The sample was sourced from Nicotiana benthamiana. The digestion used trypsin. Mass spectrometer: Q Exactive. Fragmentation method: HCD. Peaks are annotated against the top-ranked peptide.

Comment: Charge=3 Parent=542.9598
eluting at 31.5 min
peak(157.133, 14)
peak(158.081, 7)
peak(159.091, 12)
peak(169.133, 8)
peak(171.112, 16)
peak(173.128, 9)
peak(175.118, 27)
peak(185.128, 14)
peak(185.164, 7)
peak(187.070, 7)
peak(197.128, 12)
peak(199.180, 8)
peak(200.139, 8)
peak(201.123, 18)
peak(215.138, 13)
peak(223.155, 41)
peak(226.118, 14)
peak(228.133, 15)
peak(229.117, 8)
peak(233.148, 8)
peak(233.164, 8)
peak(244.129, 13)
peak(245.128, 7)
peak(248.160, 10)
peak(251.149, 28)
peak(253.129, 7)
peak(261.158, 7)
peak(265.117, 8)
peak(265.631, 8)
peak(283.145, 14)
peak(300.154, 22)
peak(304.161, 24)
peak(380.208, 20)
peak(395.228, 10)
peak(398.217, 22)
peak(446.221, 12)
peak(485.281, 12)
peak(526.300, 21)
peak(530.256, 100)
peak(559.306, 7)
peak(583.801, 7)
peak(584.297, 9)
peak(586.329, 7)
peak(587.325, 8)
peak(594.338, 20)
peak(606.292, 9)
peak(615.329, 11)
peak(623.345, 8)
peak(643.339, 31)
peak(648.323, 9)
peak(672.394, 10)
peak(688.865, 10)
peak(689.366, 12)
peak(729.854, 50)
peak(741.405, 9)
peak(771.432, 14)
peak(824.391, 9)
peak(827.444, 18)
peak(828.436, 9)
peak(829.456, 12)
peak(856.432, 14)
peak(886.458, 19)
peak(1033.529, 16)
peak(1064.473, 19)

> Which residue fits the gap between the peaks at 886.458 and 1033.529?
A residue mass of 147.068, that of phenylalanine (F), matches the observed gap of 147.071.

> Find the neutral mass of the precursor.
By the relation M = (m/z − 1.00728) × 3, M is 1625.858 Da.

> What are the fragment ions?
y1 at 175.118, y2 at 304.161, y4 at 530.256, y4++ at 265.631, y5 at 643.339, y6 at 771.432, y7 at 886.458, y8 at 1033.529, y10++ at 615.329, y11++ at 688.865, b2 at 251.149, b3 at 398.217, b5 at 594.338, b6 at 741.405, b7 at 856.432, b3-H2O at 380.208, a2 at 223.155, a7 at 828.436, internal-PV-CO at 169.133, internal-PV at 197.128, internal-IF-CO at 233.164, internal-DK at 244.129, internal-FP at 245.128, internal-IF at 261.158, y11++ iso1 at 689.366

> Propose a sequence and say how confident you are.
HIFPVFDKLPEER
Conf.: very strong
Close rivals: n/a

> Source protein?
Apoptosis inhibitor 5-like isoform X1 (LOC104229394, A0A1U7WP33, Nicotiana sylvestris), residues 290 to 302 (other genes whose proteins hold it: 2).